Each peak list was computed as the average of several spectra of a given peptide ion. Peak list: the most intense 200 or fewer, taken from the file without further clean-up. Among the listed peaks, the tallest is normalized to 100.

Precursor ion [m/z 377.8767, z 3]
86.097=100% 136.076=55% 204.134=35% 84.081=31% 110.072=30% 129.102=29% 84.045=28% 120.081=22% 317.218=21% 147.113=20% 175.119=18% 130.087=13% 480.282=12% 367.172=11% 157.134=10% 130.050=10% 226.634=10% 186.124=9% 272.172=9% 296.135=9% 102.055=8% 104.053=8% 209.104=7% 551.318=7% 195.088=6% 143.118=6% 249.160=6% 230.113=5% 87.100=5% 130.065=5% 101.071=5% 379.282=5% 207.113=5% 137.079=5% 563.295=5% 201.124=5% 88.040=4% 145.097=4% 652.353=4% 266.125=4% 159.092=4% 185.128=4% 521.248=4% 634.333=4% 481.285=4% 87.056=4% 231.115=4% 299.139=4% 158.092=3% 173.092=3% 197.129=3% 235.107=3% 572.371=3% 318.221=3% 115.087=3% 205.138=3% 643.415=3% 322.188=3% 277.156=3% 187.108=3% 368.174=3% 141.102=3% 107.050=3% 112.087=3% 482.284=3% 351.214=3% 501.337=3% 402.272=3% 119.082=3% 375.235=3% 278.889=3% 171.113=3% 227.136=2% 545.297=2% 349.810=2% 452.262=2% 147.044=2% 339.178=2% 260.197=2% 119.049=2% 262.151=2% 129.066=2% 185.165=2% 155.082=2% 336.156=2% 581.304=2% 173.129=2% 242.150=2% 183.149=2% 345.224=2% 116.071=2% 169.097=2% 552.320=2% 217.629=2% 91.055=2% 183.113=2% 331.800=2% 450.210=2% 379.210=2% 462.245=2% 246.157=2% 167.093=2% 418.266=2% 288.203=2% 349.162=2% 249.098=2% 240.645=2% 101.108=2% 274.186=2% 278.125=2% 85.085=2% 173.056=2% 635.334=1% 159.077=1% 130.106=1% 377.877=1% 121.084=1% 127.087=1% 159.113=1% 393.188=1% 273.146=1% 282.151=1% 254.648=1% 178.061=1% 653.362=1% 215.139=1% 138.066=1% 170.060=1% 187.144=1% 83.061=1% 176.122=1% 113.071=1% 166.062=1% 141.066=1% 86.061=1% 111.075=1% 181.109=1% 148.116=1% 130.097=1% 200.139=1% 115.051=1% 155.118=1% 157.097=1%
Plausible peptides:
1. TGHAITAYLGK, secure, 99%
Mods: none
Molecular formula: C51H82N14O15
Monoisotopic mass: 1130.6084 Da
Matched intensity: 65%
Organism: Escherichia coli
Fragment ions: immonium L/I at 86.097, immonium Y at 136.076, y2 at 204.134, immonium K-NH3 at 84.081, immonium H at 110.072, y1-H2O at 129.102, y3 at 317.218, y1 at 147.113, y1-NH3 at 130.087, y4 at 480.282, b4 at 367.172, internal AI-CO at 157.134, y2-H2O at 186.124, b3 at 296.135, internal HA at 209.104, y5 at 551.318, internal GH at 195.088, internal LG-CO at 143.118, internal YL-CO at 249.160, immonium L/I isotope at 87.100, internal AY-CO at 207.113, immonium Y isotope at 137.079, b6-H2O at 563.295, internal TA-CO at 145.097, internal GHA at 266.125, internal AI at 185.128, b7-H2O at 634.333, y4 isotope at 481.285, internal TA at 173.092, internal IT-H2O at 197.129, internal AY at 235.107, y3 isotope at 318.221, y2 isotope at 205.138, internal HAI at 322.188, internal YL at 277.156, y2-NH3 at 187.108, b4 isotope at 368.174, internal LG at 171.113, a4 at 339.178, internal TA-H2O at 155.082, internal TAY at 336.156, b6 at 581.304, y5 isotope at 552.320, internal GHAI at 379.210, b5-H2O at 462.245, internal GH-CO at 167.093, b4-H2O at 349.162, y4++ at 240.645, immonium K at 101.108, b3-H2O at 278.125, immonium K-NH3 isotope at 85.085, b7-H2O isotope at 635.334, b2 at 159.077, precursor+++ at 377.877, y3++ at 159.113, b6-H2O++ at 282.151, internal IT at 215.139, internal IT-CO at 187.144, b2-H2O at 141.066, immonium H isotope at 111.075, internal HA-CO at 181.109, y1 isotope at 148.116

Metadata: Organism(s): Escherichia coli. Precursor fragmentation: HCD.